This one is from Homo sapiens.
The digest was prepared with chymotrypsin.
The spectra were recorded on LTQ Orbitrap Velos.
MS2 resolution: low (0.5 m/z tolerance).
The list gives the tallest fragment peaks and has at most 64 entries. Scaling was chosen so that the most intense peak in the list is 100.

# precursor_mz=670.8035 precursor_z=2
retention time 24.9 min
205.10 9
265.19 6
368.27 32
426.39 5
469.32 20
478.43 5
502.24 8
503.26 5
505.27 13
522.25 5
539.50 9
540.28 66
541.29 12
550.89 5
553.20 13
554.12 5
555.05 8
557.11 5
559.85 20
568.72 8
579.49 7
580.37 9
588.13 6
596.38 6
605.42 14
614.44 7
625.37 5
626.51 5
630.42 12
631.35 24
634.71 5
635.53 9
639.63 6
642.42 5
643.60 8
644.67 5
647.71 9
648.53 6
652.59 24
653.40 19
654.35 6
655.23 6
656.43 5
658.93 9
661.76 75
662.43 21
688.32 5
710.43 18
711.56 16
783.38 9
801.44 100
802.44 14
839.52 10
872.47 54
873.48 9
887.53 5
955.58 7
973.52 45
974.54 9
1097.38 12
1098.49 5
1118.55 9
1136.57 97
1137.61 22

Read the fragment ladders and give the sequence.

The precursor at m/z 670.8035, charge 2+, has a neutral mass of 1339.592 Da.

For the y series, read from the C-terminus and start from water plus a proton (19.018):
y1 205.10: +186.08 = W
y2 368.27: +163.17 = Y
y3 469.32: +101.05 = T
y4 540.28: +70.96 = A
y5 653.40: +113.12 = L/I
y6 710.43: +57.03 = G
y7 839.52: +129.09 = E
From the final y ion to the whole peptide (MH+): 501.08 = residues not identified by this step

Reading the b ions from the N-terminus, with a proton (1.007) as the start:
b? 502.24: +501.23 = residues not identified by this step
b? 631.35: +129.11 = E
b? 688.32: +56.97 = G
b? 801.44: +113.12 = L/I
b? 872.47: +71.03 = A
b? 973.52: +101.05 = T
b? 1136.57: +163.05 = Y
Mass difference, last b ion to MH+ minus H2O: 186.02 = W

These steps get as far as <501.23>EGLATYW, leaving the gaps open. L = Leu or Ile.

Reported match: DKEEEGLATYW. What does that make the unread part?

501.23: DKEE, 501.207 by calculation
Calculated mass 1339.593 Da; observed 1339.592 Da.

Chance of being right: 99%
Ion assignments:
205.10  y1
368.27  y2
469.32  y3
540.28  y4
653.40  y5
710.43  y6
839.52  y7
502.24  b4
631.35  b5
688.32  b6
801.44  b7
872.47  b8
973.52  b9
1136.57  b10
522.25  y4-H2O
614.44  b5-NH3
783.38  b7-H2O
955.58  b9-H2O
1118.55  b10-H2O
661.76  parent-H2O^2
541.29  y4 13C
654.35  y5 13C
802.44  b7 13C
873.48  b8 13C
974.54  b9 13C
1137.61  b10 13C